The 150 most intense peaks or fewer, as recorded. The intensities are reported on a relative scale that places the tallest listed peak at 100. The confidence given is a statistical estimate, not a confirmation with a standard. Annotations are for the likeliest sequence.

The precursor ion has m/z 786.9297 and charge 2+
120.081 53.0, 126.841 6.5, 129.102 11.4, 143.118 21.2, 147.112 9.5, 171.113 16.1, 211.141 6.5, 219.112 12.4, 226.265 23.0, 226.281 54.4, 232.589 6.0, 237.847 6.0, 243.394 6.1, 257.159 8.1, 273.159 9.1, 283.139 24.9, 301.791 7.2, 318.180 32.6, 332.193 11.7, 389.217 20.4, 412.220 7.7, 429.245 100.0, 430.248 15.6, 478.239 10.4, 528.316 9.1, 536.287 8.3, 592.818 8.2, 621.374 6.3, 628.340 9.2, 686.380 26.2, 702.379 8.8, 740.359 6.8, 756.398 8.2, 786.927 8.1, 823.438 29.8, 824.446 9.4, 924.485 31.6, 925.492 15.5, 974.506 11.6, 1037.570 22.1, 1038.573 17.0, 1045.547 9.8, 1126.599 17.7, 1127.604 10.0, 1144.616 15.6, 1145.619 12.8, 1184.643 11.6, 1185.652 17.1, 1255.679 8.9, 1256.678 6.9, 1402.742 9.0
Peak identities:
y1 +K: 147.11
y3 +GQ: 332.19
y4 +P: 429.25
y5 +V: 528.32
y7 +GT: 686.38
y8 +H: 823.44
y8++: 412.22
y9 +T: 924.49
y10 +L: 1037.57
y11 +F: 1184.64
y11++: 592.82
y12 +A: 1255.68
y12++: 628.34
y13 +F: 1402.74
b2 +AV: 171.11
b3 +F: 318.18
b4 +A: 389.22
b5 +F: 536.29
b10: 1045.55
b11 +V: 1144.62
y1-H2O: 129.10
y2-H2O: 257.16
b11-H2O: 1126.60
a2: 143.12
precursor++: 786.93
internal-FA: 219.11
internal-PGQ: 283.14
imm. F: 120.08
y4 iso1: 430.25
y8 iso1: 824.45
y9 iso1: 925.49
y10 iso1: 1038.57
b11-H2O iso1: 1127.60
b11 iso1: 1145.62
y12 iso1: 1256.68
Proposed peptide: AVFAFLTHGTVPGQK
Confidence: 99%
Mass error: -0.7 ppm
Share of listed intensity explained: 77%
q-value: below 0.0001
Protein: TROVE domain-containing protein (CHLRE_17g726850v5, A0A2K3CQP7)
Species: Chlamydomonas reinhardtii

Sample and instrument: Organisms in this study: Synechocystis sp. PCC 6803 and Chlamydomonas reinhardtii. The protease used was trypsin. Frag. method: HCD.